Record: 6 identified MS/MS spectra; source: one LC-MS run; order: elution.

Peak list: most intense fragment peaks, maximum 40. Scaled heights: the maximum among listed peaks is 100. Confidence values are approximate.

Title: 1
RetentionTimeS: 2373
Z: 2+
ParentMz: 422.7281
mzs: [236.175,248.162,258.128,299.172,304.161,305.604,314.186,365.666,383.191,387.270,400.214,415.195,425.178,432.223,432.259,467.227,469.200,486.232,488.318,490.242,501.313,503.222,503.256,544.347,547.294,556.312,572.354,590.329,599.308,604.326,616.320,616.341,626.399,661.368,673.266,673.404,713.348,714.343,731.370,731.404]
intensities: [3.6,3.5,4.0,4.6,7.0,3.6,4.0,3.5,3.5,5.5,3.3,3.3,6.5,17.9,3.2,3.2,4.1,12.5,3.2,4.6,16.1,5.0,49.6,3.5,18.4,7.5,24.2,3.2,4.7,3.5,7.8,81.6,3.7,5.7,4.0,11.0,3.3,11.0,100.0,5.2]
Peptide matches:
  LDLAQER, near certain
Chemical formula: C35H61N11O13
Precursor mass error: -4.0 ppm
From protein: GTP-binding protein ypt5 (ypt5, P36586)
Peak assignments: 304.16 y2+, 432.22 y3+, 503.26 y4+, 616.34 y5+, 731.37 y6+, 415.20 y3-NH3+, 486.23 y4-NH3+, 599.31 y5-NH3+, 713.35 y6-H2O+, 714.34 y6-NH3+

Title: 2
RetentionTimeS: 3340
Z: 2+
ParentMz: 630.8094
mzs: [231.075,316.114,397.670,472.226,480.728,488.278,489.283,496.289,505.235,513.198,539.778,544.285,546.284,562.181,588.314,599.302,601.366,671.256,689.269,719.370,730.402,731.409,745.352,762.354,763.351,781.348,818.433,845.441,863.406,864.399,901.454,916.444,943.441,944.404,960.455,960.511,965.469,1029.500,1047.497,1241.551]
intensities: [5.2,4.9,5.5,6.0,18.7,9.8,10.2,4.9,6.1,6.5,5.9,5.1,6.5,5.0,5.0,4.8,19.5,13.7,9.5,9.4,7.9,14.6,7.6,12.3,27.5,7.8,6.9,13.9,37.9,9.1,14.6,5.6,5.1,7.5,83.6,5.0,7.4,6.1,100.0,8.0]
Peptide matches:
  NVSDDELEIAR, near certain
Chemical formula: C51H85N15O22
Precursor mass error: +3.9 ppm
From protein: P25 protein (obr1, P30821)
Peak assignments: 488.28 y4+, 601.37 y5+, 730.40 y6+, 845.44 y7+, 960.46 y8+, 480.73 y8++, 1047.50 y9+, 943.44 y8-NH3+, 472.23 y8-NH3++, 1029.50 y9-H2O+, 513.20 b5-H2O+

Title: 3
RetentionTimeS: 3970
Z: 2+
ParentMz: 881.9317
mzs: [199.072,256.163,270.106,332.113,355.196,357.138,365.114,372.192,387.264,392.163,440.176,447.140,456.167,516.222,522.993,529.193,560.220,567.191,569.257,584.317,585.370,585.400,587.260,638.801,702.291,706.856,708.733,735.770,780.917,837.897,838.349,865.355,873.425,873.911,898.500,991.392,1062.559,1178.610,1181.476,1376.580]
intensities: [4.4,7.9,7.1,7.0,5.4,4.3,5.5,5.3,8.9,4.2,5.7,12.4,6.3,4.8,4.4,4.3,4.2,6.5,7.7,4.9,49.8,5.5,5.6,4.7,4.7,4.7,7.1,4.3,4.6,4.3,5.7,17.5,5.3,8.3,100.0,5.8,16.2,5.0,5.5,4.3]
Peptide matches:
  AALDSEDYPTDPTVIR, very likely
Chemical formula: C76H119N19O29
Precursor mass error: +3.8 ppm
From protein: PX domain-containing protein C1450.12 (SPCC1450.12, Q9Y7N9)
Peak assignments: 387.26 y3+, 585.37 y5+, 898.50 y8+, 256.16 b3+, 587.26 b6+, 702.29 b7+, 865.36 b8+, 1376.58 b13+, 837.90 y15-NH3++, 569.26 b6-H2O+, 873.43 precursor-NH3++

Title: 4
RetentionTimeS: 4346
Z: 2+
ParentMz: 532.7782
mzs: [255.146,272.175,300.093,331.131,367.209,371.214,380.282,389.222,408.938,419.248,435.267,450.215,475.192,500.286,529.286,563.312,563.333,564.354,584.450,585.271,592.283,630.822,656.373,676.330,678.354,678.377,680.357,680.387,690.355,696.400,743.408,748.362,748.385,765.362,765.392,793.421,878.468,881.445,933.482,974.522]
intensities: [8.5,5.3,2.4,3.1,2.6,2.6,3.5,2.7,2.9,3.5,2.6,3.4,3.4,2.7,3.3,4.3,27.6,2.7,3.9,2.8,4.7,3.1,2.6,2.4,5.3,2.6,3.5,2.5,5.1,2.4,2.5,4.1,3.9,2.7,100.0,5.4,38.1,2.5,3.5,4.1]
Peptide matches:
  WISDQFLR, near certain
Chemical formula: C50H73N13O13
Precursor mass error: -3.0 ppm
From protein: Uncharacterized protein C630.12 (SPAC630.12, Q9UUH0)
Peak assignments: 435.27 y3+, 563.33 y4+, 678.35 y5+, 765.39 y6+, 878.47 y7+, 748.36 y6-NH3+, 272.18 a2+

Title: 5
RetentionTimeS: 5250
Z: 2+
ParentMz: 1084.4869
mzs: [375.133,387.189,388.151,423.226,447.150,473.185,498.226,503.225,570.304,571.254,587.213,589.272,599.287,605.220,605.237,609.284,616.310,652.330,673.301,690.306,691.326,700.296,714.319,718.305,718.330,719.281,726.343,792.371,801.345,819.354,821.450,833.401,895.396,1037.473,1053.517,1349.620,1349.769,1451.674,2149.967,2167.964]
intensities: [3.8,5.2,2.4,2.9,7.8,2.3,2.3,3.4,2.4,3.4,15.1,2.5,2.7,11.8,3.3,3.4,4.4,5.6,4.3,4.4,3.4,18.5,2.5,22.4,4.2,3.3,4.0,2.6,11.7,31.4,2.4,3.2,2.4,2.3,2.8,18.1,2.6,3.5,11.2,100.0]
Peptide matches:
  MAEDGTITPEDIDEDIFEK, very likely
Chemical formula: C92H142N20O38S
Precursor mass error: +3.6 ppm
From protein: Dehydrodolichyl diphosphate synthase complex subunit SPAC4D7.04c (SPAC4D7.04c, O14171)
Peak assignments: 423.23 y3+, 895.40 y7+, 1349.62 y11+, 447.15 b4+, 605.22 b6+, 718.31 b7+, 819.35 b8+, 587.21 b6-H2O+, 700.30 b7-H2O+, 801.35 b8-H2O+, 690.31 a7+, 2167.96 precursor+, 387.19 internal-DGTI, 473.19 internal-EDID

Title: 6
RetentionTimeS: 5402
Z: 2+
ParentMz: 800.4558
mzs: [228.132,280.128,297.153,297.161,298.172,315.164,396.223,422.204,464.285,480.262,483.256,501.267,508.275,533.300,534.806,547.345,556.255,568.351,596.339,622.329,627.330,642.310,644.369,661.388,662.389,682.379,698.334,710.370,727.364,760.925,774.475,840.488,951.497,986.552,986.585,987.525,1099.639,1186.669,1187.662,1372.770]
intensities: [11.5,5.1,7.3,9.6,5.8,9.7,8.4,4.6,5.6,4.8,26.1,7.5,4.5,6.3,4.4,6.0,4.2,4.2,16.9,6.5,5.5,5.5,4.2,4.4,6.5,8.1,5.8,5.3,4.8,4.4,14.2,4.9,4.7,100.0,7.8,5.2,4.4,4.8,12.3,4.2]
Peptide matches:
  NISVSIPDINSLSLK, near certain
Chemical formula: C70H122N18O24
Precursor mass error: +5.7 ppm
From protein: Staphylococcal nuclease domain-containing protein 1 (snd1, Q9Y7U7)
Peak assignments: 547.35 y5+, 661.39 y6+, 774.48 y7+, 986.55 y9+, 1099.64 y10+, 1186.67 y11+, 1372.77 y13+, 228.13 b2+, 315.16 b3+, 501.27 b5+, 297.15 b3-H2O+, 396.22 b4-H2O+, 483.26 b5-H2O+, 596.34 b6-H2O+

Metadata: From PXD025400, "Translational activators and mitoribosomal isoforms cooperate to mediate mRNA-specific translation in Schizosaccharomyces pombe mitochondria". The sample was prepared from Schizosaccharomyces pombe 927. Anti-cMyc immunoprecipitation from mitochondria (Mg2+), short SDS-PAGE migration, Coomassie staining, in-gel trypsin digestion; nanoElute C18 Aurora column 100 min gradient, timsTOF Pro PASEF DDA, m/z 100-1700. Sample details: material: mitochondria; extract: anti-cMyc immunoprecipitate. The digest was prepared with trypsin. Spectrometer: timsTOF Pro.